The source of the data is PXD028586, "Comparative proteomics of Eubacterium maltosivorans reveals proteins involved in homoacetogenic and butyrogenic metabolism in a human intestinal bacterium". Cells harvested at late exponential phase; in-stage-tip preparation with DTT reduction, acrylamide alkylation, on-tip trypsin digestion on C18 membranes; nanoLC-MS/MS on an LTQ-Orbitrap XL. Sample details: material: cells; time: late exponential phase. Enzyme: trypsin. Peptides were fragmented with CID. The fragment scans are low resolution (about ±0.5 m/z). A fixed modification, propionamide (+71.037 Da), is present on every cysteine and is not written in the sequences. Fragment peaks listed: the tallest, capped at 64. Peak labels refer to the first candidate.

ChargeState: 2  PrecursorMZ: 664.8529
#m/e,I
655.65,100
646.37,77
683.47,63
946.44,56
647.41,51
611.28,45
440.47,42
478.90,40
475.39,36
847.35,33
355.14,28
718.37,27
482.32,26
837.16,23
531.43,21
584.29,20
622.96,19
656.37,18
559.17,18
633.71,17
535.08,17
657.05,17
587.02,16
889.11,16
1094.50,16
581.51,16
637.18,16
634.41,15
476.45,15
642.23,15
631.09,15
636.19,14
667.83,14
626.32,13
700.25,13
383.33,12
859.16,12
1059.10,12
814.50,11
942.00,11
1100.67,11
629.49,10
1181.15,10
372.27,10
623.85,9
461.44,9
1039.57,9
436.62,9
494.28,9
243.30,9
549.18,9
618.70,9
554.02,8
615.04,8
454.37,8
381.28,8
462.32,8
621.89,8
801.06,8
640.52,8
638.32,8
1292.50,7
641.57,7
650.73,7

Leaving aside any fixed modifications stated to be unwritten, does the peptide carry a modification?
No modifications to list.

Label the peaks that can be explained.
- y4, 475.39
- y6, 718.37
- y7, 847.35
- y8, 946.44
- y10²⁺, 587.02
- b4, 383.33
- b5, 482.32
- b6, 611.28
- b10-NH3, 1094.50
- a5, 454.37
- precursor-H2O²⁺, 655.65
- y4+i, 476.45

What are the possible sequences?
GVLIVENEQEAK (very high)

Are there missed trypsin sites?
None were missed.

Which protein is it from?
Phosphoribosylamine--glycine ligase (purD, A0A4V1GLX6), residues 152 to 163.

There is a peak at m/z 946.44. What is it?
The m/z 946.44 peak is y8, meaning the last 8 residues (VENEQEAK), charge 1+.